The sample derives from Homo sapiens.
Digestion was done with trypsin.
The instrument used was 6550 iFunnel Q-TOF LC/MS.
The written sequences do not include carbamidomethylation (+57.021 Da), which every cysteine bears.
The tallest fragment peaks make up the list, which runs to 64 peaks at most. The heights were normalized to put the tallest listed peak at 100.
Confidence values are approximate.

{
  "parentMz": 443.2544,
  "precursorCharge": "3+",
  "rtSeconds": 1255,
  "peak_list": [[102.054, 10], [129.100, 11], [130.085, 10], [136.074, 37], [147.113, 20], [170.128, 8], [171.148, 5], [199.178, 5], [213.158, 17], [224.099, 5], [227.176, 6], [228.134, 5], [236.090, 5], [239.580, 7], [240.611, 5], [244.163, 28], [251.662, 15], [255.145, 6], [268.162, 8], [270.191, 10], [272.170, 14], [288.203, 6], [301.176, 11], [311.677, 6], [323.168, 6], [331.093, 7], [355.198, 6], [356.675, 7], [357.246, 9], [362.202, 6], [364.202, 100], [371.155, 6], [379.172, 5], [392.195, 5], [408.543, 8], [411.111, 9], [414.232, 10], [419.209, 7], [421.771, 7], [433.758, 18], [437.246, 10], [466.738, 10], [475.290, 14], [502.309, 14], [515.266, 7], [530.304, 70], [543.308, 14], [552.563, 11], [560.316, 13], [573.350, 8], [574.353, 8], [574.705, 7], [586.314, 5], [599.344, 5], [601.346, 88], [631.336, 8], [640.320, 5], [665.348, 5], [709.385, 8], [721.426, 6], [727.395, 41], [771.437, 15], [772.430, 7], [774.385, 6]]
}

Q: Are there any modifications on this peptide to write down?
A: Nope.

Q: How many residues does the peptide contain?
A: It has 12 residues.

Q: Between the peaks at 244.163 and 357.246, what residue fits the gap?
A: Observed difference: 113.083. Matching residue: leucine or isoleucine (L/I). Residue mass: 113.084.

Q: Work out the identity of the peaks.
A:
102.054 → imm. E
129.100 → y1-H2O
130.085 → y1-NH3
136.074 → imm. Y
147.113 → y1
244.163 → y2
270.191 → b2
301.176 → b5++
355.198 → y7-H2O++
357.246 → y3
364.202 → y7++
371.155 → PSGE internal
437.246 → parent-H2O+++
502.309 → a4
530.304 → b4
543.308 → y5
573.350 → a5
586.314 → y11++
601.346 → b5
709.385 → y7-H2O
727.395 → y7

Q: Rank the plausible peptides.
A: RIPYAPSGEIPK
Match confidence: 90%

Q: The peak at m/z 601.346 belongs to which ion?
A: The peak at m/z 601.346 is assigned to b5, which represents the first 5 residues (RIPYA), charge 1+.